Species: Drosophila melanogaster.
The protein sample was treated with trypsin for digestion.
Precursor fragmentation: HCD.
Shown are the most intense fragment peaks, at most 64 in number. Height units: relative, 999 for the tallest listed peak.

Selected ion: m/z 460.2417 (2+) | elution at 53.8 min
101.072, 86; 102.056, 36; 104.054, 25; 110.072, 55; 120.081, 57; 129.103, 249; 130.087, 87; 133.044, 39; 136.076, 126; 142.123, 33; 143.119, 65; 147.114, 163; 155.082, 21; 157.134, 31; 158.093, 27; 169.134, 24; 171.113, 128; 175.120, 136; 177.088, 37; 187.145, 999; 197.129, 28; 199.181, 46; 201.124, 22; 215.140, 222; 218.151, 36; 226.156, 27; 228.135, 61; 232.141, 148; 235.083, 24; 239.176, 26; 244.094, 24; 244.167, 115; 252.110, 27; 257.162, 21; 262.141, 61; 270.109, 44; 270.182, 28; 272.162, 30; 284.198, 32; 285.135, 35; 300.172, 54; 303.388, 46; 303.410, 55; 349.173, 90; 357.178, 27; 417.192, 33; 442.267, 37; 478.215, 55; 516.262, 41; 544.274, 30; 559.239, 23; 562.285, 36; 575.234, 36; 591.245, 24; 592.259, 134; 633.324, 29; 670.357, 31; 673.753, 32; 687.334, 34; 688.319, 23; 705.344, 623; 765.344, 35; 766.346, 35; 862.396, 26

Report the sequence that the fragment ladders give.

Precursor m/z 460.2417, charge 2+, neutral mass 918.469 Da.

Here is the y series, read from the C-terminus and starting from water plus a proton (19.018):
y1 147.114: +128.096 = K
y2 262.141: +115.027 = D
y3 349.173: +87.032 = S
y4 478.215: +129.042 = E
y5 592.259: +114.044 = N
y6 705.344: +113.085 = L/I
The last y ion falls 214.13 short of MH+, which corresponds to possibly L/I + T

For the b series, read from the N-terminus and start from a proton (1.007):
b2 215.140: +214.133 = possibly L/I + T
b4 442.267: +227.127 = possibly A + R, or L/I + N, or Q + V

The steps fix [214.133]LNESDK, where a mass stands for residues that they leave open. L = Leu or Ile.

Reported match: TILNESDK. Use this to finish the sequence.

Gap 214.133 -> TI (214.132)
The whole peptide comes to 918.466 Da, against 918.469 measured.

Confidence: 99%
Interpreted peaks: 102.056 [imm. E]; 129.103 [y1-18]; 130.087 [y1-17]; 147.114 [y1]; 187.145 [a2]; 197.129 [b2-18]; 215.140 [b2]; 228.135 [LN internal]; 244.094 [NE internal]; 262.141 [y2]; 349.173 [y3]; 357.178 [LNE internal]; 442.267 [b4]; 478.215 [y4]; 575.234 [y5-17]; 592.259 [y5]; 687.334 [y6-18]; 688.319 [y6-17]; 705.344 [y6]
Probable co-eluting peptide: KQC[Carbamidomethyl]VPGDEGYPK (3+, m/z 459.89): 244.167 [y2]; 257.162 [b2]; 417.192 [b3]; 516.262 [b4]; 765.344 [y7]; 862.396 [y8]